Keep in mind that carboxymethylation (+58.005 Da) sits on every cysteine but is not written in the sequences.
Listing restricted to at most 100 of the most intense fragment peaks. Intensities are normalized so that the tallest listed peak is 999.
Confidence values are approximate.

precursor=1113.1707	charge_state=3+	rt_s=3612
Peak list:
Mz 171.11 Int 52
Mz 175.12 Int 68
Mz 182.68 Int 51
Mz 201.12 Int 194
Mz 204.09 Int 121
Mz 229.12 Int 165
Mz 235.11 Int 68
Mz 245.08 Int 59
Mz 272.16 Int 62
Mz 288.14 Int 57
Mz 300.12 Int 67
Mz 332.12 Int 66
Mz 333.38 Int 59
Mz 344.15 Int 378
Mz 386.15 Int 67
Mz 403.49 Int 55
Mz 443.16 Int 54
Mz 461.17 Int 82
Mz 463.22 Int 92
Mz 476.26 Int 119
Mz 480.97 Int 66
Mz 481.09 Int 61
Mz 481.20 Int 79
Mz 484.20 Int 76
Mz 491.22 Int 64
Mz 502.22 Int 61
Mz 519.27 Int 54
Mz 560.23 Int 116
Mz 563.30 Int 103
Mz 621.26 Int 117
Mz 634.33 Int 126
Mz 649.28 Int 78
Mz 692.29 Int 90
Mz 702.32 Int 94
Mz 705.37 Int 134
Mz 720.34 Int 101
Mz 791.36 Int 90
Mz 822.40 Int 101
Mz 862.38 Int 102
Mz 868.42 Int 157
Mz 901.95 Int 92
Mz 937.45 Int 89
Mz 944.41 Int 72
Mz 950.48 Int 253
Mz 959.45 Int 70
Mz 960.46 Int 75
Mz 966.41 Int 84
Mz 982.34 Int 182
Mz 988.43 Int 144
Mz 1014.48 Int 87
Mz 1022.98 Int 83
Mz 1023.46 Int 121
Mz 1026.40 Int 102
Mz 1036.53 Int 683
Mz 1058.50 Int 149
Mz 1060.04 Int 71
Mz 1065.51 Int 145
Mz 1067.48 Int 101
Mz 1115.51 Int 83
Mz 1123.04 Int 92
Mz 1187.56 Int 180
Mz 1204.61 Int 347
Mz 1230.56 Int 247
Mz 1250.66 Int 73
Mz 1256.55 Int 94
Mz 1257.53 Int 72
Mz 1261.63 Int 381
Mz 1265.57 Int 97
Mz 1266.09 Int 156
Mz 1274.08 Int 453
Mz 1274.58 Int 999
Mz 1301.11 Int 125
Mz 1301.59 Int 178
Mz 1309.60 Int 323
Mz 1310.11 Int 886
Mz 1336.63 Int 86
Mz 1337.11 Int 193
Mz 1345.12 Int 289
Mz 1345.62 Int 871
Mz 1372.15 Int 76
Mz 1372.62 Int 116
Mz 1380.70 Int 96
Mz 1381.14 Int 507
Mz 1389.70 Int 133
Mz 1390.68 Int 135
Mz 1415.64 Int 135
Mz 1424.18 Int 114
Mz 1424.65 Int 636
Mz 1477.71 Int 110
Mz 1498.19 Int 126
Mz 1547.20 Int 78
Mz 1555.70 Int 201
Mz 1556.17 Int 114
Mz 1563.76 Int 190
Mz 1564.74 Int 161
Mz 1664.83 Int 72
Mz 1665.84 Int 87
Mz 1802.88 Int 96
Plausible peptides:
- VEDFSAAASSEQAQDHTSSQGPAPAYAASGPFR | very high
Mods: none
Molecular formula: C142H209N41O53
Precursor mass error: -0.5 ppm
Bond coverage: 21 of 32
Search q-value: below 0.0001
Neutral mass: 3336.490 Da
Order not fixed by the main ion series: V1-E2, S5-A6, S10-Q12, Q14-H16, P22-A23, P24-A25, G30-F32
Fragment assignments: 1274.58 -> y25++ isotope, 1310.11 -> y26++ isotope, 1345.62 -> y27++ isotope, 1036.53 -> y10, 1274.08 -> y25++, 1261.63 -> y13, 344.15 -> b3, 1204.61 -> y12, 1309.60 -> y26++, 1345.12 -> y27++, 1230.56 -> y24++, 201.12 -> a2, 1563.76 -> y16, 229.12 -> b2, 868.42 -> y8, 1058.50 -> y21++, 1415.64 -> y29-NH3++, 705.37 -> y7, 1389.70 -> y14, 634.33 -> y6, 476.26 -> y4, 560.23 -> b5-H2O, 563.30 -> y5, 1265.57 -> y25-NH3++, 702.32 -> b7-H2O, 463.22 -> a4, 791.36 -> b8, 1014.48 -> y20-NH3++, 1665.84 -> y17 isotope, 966.41 -> b19-NH3++, 1022.98 -> y20++, 649.28 -> b6, 1664.83 -> y17, 175.12 -> y1, 491.22 -> b4

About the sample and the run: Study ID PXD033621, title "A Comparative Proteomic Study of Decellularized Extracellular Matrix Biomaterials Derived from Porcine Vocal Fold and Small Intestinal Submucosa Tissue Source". Sample from Sus scrofa. Recorded for this sample: material: vocal fold; treatment: decellularized. Enzyme: trypsin. What were the spectra measured on? Orbitrap Fusion.